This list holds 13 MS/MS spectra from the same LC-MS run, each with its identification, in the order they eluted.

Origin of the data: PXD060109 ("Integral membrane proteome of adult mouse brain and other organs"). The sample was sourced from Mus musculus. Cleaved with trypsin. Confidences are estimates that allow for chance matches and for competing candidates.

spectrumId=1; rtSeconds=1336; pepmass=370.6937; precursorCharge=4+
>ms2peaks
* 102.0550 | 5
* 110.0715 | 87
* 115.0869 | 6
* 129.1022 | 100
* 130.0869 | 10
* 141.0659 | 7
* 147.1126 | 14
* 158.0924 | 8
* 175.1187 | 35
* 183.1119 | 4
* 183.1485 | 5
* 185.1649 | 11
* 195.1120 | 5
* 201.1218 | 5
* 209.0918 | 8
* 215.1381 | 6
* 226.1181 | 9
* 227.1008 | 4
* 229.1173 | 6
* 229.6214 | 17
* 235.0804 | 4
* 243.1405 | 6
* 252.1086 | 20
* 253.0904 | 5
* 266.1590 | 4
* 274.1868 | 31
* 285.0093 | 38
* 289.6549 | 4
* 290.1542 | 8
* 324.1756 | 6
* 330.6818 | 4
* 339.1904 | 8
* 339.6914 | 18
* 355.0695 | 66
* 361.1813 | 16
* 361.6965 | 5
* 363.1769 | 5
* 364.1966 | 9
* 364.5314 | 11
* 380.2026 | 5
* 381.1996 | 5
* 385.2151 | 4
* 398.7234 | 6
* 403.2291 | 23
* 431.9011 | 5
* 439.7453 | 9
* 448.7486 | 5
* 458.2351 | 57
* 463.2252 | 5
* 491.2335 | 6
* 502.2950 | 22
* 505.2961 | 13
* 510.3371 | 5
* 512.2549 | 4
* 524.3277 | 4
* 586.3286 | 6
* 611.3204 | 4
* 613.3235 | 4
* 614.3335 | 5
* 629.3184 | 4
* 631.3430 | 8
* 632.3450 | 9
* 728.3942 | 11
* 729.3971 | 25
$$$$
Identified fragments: 175.1187 y1 +R, 361.1813 y3 +AD, 458.2351 y4 +P, 229.6214 y4²⁺, 586.3286 y5 +K, 431.9011 y11³⁺, 324.1756 y11⁴⁺, 158.0924 y1-NH3, 448.7486 y8-NH3²⁺, 102.0550 E immonium, 110.0715 H immonium
Sequence: ADHKDVEVKPADR
Confidence in the match: 90%
Backbone bonds with an ion: 5 of 12
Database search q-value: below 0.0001
Source protein: Endoplasmic reticulum mannosyl-oligosaccharide 1,2-alpha-mannosidase (Man1b1, A2AJ15)
Protein positions: 539-551

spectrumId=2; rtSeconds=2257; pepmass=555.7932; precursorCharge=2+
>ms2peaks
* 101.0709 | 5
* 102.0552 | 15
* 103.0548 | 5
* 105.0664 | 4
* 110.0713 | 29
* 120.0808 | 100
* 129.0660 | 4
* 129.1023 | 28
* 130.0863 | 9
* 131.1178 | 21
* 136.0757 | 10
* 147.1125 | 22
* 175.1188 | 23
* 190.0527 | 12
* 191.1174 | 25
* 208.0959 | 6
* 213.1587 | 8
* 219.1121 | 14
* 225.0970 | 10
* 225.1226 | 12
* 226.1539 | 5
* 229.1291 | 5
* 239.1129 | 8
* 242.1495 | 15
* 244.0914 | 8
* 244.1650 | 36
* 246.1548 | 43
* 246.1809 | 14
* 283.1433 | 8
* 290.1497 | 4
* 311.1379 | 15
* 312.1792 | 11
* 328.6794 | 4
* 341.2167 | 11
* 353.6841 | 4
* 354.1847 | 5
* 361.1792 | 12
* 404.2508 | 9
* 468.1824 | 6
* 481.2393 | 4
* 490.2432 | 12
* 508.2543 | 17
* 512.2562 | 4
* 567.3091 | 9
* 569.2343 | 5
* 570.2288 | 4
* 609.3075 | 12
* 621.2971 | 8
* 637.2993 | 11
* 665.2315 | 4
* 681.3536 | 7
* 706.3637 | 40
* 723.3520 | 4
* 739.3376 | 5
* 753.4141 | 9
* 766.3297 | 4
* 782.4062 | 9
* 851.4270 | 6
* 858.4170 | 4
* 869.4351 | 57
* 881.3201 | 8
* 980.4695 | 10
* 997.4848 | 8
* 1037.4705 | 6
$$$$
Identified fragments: 147.1125 y1 +K, 246.1809 y2 +V, 404.2508 y4 +GT, 567.3091 y5 +Y, 681.3536 y6 +N, 782.4062 y7 +T, 869.4351 y8 +S, 997.4848 y9 +Q, 242.1495 b2 +IQ, 129.1023 y1-H2O, 130.0863 y1-NH3, 851.4270 y8-H2O, 980.4695 y9-NH3, 490.2432 y9-H2O²⁺, 225.1226 b2-NH3, 101.0709 Q immonium, 136.0757 Y immonium
Sequence: IQSTNYGTVK
Confidence in the match: 99%
Backbone bonds with an ion: 8 of 9
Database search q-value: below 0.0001
Source protein: P2X purinoceptor 7 (P2rx7, Q9Z1M0)
Protein positions: 21-30

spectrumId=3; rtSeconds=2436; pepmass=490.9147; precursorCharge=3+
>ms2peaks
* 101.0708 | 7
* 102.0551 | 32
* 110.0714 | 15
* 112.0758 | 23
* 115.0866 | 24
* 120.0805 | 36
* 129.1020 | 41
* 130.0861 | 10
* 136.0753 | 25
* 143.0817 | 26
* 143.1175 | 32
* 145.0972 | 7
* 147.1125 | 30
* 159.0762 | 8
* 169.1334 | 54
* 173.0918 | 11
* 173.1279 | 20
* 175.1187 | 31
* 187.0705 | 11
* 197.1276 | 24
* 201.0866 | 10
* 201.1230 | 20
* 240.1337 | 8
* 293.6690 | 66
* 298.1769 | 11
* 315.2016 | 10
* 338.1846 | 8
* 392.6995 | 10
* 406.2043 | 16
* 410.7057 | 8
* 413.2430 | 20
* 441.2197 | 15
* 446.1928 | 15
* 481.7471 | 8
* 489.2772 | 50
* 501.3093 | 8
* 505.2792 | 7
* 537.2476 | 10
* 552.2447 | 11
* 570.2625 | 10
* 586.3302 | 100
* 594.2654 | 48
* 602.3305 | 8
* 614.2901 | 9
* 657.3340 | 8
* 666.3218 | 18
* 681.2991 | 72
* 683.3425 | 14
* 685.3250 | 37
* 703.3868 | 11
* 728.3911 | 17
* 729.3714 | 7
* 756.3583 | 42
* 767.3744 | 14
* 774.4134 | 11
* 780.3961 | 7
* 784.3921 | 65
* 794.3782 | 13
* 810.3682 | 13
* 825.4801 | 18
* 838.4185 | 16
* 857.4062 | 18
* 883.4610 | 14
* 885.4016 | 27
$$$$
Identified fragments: 175.1187 y1 +R, 489.2772 y5, 586.3302 y6 +P, 293.6690 y6²⁺, 614.2901 b6, 685.3250 b7 +A, 756.3583 b8 +A, 885.4016 b9 +E, 657.3340 a7, 857.4062 a9, 102.0551 E immonium
Sequence: DSRPASAAEPGGSLR
Confidence in the match: 90%
Backbone bonds with an ion: 6 of 14
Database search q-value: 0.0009
Source protein: Phospholipid transfer protein C2CD2L (C2cd2l, Q80X80)
Protein positions: 47-61
Another precursor seems to contribute: ADLSGMSGSR [z=2] - 187.0705 b2, 406.2043 y4, 537.2476 y5, 594.2654 y6, 681.2991 y7, 794.3782 y8

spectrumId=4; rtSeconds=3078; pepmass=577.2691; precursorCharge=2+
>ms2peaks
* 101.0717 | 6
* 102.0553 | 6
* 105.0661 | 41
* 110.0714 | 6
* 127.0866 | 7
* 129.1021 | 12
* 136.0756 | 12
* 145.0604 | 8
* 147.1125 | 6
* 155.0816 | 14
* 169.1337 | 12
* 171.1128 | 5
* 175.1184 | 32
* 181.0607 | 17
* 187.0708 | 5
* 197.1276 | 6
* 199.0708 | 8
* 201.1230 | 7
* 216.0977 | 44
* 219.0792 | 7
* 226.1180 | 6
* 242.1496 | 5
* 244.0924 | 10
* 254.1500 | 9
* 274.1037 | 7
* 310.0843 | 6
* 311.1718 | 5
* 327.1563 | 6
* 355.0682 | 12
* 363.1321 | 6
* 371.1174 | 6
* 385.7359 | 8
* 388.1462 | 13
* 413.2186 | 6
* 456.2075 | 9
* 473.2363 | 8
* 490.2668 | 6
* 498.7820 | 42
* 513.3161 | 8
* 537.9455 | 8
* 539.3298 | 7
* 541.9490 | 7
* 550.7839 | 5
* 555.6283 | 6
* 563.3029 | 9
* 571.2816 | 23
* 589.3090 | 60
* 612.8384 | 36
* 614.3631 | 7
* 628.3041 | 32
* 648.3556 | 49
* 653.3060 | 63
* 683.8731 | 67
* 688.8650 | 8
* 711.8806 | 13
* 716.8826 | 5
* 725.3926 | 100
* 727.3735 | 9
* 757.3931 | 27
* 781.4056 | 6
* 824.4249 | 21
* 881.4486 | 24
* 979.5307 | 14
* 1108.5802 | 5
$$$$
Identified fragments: 175.1184 y1 +R, 653.3060 y5, 327.1563 y5²⁺, 145.0604 b2 +SG, 274.1037 b3 +E, 388.1462 b4 +N, 589.3090 y5-CH4SO, 371.1174 b4-NH3, 102.0553 E immonium, 136.0756 Y immonium
Sequence: SGENIPM(ox)AYR
Confidence in the match: 90%
Backbone bonds with an ion: 5 of 9
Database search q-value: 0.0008
Source protein: Protein-glutamine gamma-glutamyltransferase K (Tgm1, Q9JLF6)
Protein positions: 803-812

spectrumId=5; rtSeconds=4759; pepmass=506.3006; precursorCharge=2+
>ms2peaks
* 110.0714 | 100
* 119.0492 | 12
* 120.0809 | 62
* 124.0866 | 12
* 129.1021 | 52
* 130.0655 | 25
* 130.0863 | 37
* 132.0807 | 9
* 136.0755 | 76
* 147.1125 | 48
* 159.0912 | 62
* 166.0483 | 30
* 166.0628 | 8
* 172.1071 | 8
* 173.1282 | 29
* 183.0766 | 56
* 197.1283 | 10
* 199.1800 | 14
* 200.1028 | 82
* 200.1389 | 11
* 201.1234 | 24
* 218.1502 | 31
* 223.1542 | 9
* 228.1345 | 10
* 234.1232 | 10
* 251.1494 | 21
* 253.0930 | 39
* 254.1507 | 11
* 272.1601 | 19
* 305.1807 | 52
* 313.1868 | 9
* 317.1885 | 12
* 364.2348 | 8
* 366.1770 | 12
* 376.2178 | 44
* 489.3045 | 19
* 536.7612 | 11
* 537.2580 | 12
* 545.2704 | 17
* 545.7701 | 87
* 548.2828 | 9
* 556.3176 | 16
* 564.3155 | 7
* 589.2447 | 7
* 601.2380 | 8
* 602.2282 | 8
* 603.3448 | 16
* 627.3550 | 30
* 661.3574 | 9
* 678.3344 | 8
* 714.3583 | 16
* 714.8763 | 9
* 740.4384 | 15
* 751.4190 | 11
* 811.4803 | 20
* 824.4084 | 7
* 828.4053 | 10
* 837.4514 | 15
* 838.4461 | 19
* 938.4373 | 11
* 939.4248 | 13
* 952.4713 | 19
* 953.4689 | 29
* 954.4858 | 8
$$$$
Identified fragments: 556.3176 y5, 740.4384 y7 +LA, 811.4803 y8 +A, 201.1234 b2 +SL, 272.1601 b3 +A, 627.3550 b7, 254.1507 b3-H2O, 173.1282 a2
Sequence: SLALAGNPLR
Confidence in the match: 90%
Backbone bonds with an ion: 4 of 9
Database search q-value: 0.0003
Source protein: Leucine-rich repeat neuronal protein 4 (Lrrn4, P59383)
Protein positions: 157-166
Another precursor seems to contribute: AQIIHDSFNLASAK [z=3] - 147.1125 y1, 200.1028 b2, 218.1502 y2, 305.1807 y3, 313.1868 b3, 376.2178 y4, 489.3045 y5, 603.3448 y6, 837.4514 y8, 952.4713 y9

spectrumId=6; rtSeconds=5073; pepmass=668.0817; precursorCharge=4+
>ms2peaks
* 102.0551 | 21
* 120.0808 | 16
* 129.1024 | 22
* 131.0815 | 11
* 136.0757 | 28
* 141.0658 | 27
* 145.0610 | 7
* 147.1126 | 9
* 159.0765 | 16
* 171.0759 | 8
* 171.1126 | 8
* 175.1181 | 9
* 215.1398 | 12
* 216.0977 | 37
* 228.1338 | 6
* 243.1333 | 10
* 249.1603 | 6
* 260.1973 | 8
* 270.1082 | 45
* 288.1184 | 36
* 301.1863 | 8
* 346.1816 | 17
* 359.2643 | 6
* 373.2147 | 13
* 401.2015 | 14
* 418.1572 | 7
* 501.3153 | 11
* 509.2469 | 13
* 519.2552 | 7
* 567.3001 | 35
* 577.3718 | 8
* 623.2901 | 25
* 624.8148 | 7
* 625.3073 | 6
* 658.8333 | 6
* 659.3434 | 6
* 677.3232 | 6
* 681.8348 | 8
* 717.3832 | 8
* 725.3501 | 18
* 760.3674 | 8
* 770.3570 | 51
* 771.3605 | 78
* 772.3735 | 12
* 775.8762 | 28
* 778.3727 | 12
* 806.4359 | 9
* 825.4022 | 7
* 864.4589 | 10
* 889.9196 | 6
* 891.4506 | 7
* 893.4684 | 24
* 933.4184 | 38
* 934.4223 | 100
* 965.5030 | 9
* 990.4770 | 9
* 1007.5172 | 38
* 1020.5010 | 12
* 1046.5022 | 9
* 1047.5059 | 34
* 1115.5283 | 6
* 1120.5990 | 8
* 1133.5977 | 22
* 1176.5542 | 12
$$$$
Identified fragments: 175.1181 y1 +R, 373.2147 y3 +PT, 501.3153 y4 +K, 717.3832 y6 +TD, 864.4589 y7 +F, 965.5030 y8 +T, 346.1816 y9³⁺ +A, 1133.5977 y10 +P, 567.3001 y10²⁺, 624.8148 y11²⁺ +D, 681.8348 y12²⁺ +N, 725.3501 y13²⁺ +S, 775.8762 y14²⁺ +T, 825.4022 y15²⁺ +V, 889.9196 y16²⁺ +E, 677.3232 b6, 778.3727 b7 +T, 891.4506 b8 +L, 1020.5010 b9 +E, 760.3674 b7-H2O, 418.1572 internal TSND, 102.0551 E immonium, 120.0808 F immonium
Sequence: AKSDFQTLEVTSNDPATFTDKPTR
Confidence in the match: 98%
Backbone bonds with an ion: 16 of 23
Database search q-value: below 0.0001
Source protein: Platelet endothelial cell adhesion molecule (Pecam1, Q08481)
Protein positions: 436-459
Another precursor seems to contribute: SGALNSNDAFVLK [z=2] - 145.0610 b2, 147.1126 y1, 216.0977 b3, 260.1973 y2, 359.2643 y3, 577.3718 y5, 806.4359 y7, 893.4684 y8, 1007.5172 y9, 1120.5990 y10

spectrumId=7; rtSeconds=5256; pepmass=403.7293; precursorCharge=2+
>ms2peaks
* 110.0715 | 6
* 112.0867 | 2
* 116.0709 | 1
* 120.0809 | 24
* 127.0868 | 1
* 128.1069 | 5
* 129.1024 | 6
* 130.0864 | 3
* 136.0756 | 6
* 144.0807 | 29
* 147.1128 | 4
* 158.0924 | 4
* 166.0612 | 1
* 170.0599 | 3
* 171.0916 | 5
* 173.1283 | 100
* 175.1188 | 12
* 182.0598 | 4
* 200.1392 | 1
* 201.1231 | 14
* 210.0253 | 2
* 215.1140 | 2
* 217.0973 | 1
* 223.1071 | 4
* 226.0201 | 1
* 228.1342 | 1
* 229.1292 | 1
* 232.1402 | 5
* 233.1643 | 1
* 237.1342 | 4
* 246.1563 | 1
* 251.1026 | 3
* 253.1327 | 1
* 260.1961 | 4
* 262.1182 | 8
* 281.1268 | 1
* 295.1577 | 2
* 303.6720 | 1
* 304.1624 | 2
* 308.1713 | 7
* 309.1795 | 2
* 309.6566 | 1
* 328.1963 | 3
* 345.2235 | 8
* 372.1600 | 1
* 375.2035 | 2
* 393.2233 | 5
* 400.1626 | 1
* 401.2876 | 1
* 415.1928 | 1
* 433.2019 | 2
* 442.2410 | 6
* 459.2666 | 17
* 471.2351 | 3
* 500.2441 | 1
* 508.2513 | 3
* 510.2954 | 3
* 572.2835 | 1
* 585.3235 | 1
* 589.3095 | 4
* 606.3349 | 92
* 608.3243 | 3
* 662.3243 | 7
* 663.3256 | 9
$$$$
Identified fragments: 175.1188 y1 +R, 232.1402 y2 +G, 345.2235 y3 +L, 459.2666 y4 +N, 606.3349 y5 +F, 303.6720 y5²⁺, 201.1231 b2 +SI, 158.0924 y1-NH3, 215.1140 y2-NH3, 328.1963 y3-NH3, 442.2410 y4-NH3, 589.3095 y5-NH3, 295.1577 y5-NH3²⁺, 173.1283 a2, 200.1392 internal NL-CO, 228.1342 internal NL, 262.1182 internal FN, 375.2035 internal IFN, 112.0867 R-NH3 immonium, 120.0809 F immonium
Sequence: SIFNLGR
Confidence in the match: 99%
Backbone bonds with an ion: 5 of 6
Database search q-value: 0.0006

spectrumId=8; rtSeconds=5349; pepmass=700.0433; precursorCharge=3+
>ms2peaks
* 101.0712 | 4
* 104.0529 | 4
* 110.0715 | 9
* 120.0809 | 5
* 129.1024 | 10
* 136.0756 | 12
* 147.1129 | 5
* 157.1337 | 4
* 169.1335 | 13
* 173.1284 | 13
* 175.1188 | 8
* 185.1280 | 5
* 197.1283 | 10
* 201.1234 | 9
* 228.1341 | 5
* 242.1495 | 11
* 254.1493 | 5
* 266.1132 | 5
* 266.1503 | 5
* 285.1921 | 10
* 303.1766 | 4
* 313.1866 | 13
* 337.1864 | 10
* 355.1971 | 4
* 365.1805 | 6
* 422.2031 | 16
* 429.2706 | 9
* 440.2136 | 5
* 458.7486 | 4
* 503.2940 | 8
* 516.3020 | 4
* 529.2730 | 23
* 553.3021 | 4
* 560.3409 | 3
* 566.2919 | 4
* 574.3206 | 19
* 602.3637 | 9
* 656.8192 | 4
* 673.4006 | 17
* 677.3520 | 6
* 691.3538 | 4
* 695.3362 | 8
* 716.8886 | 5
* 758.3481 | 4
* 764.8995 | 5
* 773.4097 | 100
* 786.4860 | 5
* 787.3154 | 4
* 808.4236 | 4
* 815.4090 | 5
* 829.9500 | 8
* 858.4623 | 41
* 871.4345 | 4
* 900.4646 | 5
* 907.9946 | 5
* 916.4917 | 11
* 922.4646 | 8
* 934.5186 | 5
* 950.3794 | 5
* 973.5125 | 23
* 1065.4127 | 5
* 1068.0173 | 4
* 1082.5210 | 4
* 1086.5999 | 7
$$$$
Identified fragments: 175.1188 y1 +R, 503.2940 y4 +LQS, 602.3637 y5 +V, 673.4006 y6 +A, 786.4860 y7 +I, 201.1234 b2 +SL, 656.8192 b12²⁺, 440.2136 b8-NH3²⁺, 173.1284 a2, 101.0712 Q immonium, 110.0715 H immonium
Sequence: SLETEHKAVTSEIAVLQSR
Confidence in the match: 90%
Backbone bonds with an ion: 6 of 18
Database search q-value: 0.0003
Source protein: Dolichyl-diphosphooligosaccharide--protein glycosyltransferase subunit 1 (Rpn1, Q91YQ5)
Protein positions: 519-537
Another precursor seems to contribute: LTHDVELNLDYEM(ox)YNSK [z=3] - 147.1129 y1, 566.2919 b5, 695.3362 b6, 808.4236 b7, 922.4646 b8

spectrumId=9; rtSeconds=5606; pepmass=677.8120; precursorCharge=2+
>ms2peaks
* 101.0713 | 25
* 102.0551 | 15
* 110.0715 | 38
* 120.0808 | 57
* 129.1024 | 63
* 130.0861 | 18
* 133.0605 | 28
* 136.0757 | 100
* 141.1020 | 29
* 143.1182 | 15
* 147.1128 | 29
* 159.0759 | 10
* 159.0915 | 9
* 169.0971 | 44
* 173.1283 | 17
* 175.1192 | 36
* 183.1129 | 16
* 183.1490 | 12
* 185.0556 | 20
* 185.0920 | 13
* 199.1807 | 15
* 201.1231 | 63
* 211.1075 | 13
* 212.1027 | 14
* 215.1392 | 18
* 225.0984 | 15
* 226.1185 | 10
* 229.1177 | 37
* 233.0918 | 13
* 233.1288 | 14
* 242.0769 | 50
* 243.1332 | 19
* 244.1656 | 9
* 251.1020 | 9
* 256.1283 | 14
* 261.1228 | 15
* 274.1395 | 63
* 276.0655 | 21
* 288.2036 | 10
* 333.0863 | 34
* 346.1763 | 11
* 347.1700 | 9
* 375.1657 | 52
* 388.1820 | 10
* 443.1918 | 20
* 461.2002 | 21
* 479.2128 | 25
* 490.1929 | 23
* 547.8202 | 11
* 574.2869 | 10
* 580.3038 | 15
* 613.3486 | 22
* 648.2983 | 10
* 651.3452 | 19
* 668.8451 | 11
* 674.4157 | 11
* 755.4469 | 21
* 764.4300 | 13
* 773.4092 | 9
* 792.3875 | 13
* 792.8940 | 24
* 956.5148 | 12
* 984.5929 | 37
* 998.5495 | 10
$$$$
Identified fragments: 274.1395 y3 +PAS, 388.1820 y4 +N, 648.2983 y6 +PY, 229.1177 b2 +EV, 479.2128 b4 +YS, 159.0759 y2-H2O, 256.1283 y3-H2O, 211.1075 b2-H2O, 461.2002 b4-H2O, 574.2869 b5-H2O, 102.0551 a1, 201.1231 a2, 375.1657 internal PYN, 490.1929 internal DPYN, 136.0757 Y immonium
Sequence: EVYSIDPYNPAS
Confidence in the match: 90%
Backbone bonds with an ion: 5 of 11
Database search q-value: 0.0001
Source protein: Complement receptor type 2 (Cr2, P19070)
Protein positions: 1014-1025

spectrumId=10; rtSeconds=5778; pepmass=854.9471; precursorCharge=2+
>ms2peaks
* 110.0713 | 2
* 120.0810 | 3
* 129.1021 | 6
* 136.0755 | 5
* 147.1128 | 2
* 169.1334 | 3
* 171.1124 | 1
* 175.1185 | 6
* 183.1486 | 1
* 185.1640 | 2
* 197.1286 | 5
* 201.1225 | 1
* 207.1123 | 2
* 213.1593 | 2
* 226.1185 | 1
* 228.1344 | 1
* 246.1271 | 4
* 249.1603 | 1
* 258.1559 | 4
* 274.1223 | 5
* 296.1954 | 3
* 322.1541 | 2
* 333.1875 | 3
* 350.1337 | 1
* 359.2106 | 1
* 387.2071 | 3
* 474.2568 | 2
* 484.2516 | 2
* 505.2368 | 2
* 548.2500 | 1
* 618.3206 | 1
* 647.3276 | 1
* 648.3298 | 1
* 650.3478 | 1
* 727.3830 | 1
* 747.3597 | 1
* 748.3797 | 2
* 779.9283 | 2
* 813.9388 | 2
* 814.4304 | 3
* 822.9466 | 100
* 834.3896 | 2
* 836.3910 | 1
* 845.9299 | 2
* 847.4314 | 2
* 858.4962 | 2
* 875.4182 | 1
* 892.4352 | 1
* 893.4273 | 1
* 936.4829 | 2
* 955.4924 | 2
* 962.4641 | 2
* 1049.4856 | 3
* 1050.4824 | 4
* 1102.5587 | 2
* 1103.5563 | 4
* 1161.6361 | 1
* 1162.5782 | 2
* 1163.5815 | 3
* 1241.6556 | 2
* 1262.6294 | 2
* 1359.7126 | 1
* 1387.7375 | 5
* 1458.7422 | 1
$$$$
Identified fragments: 175.1185 y1 +R, 322.1541 y2 +M(ox), 548.2500 y4 +PE, 274.1223 b2 +C(cam)L, 387.2071 b3 +I, 1161.6361 b9, 1387.7375 b11 +PE, 258.1559 y2-CH4SO, 484.2516 y4-CH4SO, 1241.6556 b10-NH3, 246.1271 a2, 359.2106 a3, 822.9466 prec-CH4SO²⁺, 136.0755 Y immonium
Sequence: C(cam)LIYTQILRPEM(ox)R
Confidence in the match: 90%
Backbone bonds with an ion: 5 of 12
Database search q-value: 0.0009
Source protein: ADP-ribosyl cyclase/cyclic ADP-ribose hydrolase 1 (Cd38, P56528)
Protein positions: 70-82

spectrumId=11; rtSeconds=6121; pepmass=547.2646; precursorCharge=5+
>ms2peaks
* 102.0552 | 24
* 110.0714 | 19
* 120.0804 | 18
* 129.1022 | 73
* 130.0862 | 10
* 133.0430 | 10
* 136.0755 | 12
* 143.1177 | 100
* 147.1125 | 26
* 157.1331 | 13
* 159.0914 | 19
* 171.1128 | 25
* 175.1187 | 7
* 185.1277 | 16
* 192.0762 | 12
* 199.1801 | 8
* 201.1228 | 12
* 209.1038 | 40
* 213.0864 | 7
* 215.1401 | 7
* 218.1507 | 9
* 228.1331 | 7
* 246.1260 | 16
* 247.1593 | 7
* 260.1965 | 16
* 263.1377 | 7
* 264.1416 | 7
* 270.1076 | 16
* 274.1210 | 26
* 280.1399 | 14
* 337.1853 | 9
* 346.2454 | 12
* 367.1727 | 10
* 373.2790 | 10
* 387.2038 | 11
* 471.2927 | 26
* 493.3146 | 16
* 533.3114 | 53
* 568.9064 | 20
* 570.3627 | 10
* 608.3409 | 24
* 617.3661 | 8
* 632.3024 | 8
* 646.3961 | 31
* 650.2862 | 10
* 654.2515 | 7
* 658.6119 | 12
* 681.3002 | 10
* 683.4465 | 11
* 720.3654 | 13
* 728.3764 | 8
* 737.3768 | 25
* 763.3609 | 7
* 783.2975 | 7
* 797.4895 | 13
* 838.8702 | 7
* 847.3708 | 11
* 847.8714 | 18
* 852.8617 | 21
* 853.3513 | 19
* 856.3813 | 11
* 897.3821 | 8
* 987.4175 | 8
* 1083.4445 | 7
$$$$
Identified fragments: 147.1125 y1 +K, 260.1965 y2 +L, 373.2790 y3 +L, 533.3114 y4 +C(cam), 646.3961 y5 +I, 209.1038 b2 +AH, 280.1399 b3 +A, 367.1727 b4 +S, 650.2862 b7 +PAD, 852.8617 b15²⁺, 568.9064 b15³⁺, 987.4175 b18²⁺ +PDG, 658.6119 b18³⁺, 129.1022 y1-H2O, 130.0862 y1-NH3, 270.1076 internal PDG, 387.2038 internal LIC(cam), 102.0552 E immonium, 110.0714 H immonium, 133.0430 C(cam) immonium, 136.0755 Y immonium
Sequence: AHASPADLC(cam)HYHSQEPDGLIC(cam)LLK
Confidence in the match: 99%
Backbone bonds with an ion: 11 of 23
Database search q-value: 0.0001
Source protein: Tyrosine-protein kinase SYK (Syk, P48025)
Protein positions: 80-103
Another precursor seems to contribute: AVEEKIEWLESHQDADIEDFKAK [z=5] - 171.1128 b2, 218.1507 y2, 346.2454 y3, 493.3146 y4, 608.3409 y5, 737.3768 y6

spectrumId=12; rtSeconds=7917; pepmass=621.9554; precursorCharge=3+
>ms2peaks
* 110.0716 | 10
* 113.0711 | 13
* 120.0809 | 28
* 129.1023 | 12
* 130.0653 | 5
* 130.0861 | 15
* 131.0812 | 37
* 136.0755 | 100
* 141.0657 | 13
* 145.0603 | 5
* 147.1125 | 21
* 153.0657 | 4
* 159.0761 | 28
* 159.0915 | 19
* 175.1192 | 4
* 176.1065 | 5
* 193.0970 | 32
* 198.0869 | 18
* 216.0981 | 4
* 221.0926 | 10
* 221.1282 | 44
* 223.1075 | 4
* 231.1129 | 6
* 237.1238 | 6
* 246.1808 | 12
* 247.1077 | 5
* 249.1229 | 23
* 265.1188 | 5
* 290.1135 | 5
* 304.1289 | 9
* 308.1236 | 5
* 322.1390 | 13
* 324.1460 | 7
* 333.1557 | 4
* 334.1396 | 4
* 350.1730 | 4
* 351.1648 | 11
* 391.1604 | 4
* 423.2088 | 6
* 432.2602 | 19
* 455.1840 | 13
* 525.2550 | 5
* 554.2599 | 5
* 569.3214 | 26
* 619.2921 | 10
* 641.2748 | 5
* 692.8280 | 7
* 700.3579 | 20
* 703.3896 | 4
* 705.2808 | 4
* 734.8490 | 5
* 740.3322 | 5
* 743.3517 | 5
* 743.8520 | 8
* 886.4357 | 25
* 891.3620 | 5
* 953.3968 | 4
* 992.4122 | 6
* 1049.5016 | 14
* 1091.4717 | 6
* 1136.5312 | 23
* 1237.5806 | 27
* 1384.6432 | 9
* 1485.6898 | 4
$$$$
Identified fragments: 147.1125 y1 +K, 246.1808 y2 +V, 432.2602 y3 +W, 569.3214 y4 +H, 700.3579 y5 +M, 886.4357 y6 +W, 1049.5016 y7 +Y, 525.2550 y7²⁺, 1136.5312 y8 +S, 1237.5806 y9 +T, 619.2921 y9²⁺, 1384.6432 y10 +F, 692.8280 y10²⁺, 1485.6898 y11 +T, 743.3517 y11²⁺, 159.0761 b2 +AS, 216.0981 b3 +G, 129.1023 y1-H2O, 130.0861 y1-NH3, 141.0657 b2-H2O, 198.0869 b3-H2O, 131.0812 a2, 145.0603 internal SG, 193.0970 internal GY-CO, 221.0926 internal GY, 221.1282 internal TF-CO, 231.1129 internal TF-H2O, 237.1238 internal YT-CO, 247.1077 internal YT-H2O, 249.1229 internal TF, 265.1188 internal YT, 290.1135 internal SGY-H2O, 304.1289 internal GYT-H2O, 308.1236 internal SGY, 322.1390 internal GYT, 324.1460 internal HW, 350.1730 internal TFT, 455.1840 internal WMH, 110.0716 H immonium, 120.0809 F immonium, 136.0755 Y immonium, 159.0915 W immonium, 743.8520 y11²⁺ M+1
Sequence: ASGYTFTSYWMHWVK
Confidence in the match: 99%
Backbone bonds with an ion: 13 of 14
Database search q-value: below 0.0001

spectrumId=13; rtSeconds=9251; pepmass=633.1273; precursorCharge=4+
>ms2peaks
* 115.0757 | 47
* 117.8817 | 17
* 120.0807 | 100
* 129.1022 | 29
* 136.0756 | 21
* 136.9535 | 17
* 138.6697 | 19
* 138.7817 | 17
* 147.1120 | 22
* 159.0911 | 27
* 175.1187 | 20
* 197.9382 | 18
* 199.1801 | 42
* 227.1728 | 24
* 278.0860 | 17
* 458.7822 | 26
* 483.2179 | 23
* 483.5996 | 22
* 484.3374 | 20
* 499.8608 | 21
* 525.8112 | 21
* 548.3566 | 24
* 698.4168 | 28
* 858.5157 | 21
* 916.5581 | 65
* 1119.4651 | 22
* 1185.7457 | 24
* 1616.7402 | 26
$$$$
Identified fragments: 175.1187 y1 +R, 548.3566 y4 +LLF, 916.5581 y8, 458.7822 y8²⁺, 1185.7457 y11 +AVV, 227.1728 b2 +II, 698.4168 b7, 199.1801 a2, 120.0807 F immonium
Sequence: IITAEGIILLFC(cam)AVVPGTLLLFR
Confidence in the match: 90%
Backbone bonds with an ion: 6 of 22
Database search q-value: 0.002
Source protein: B-cell antigen receptor complex-associated protein alpha chain (Cd79a, P11911)
Protein positions: 138-160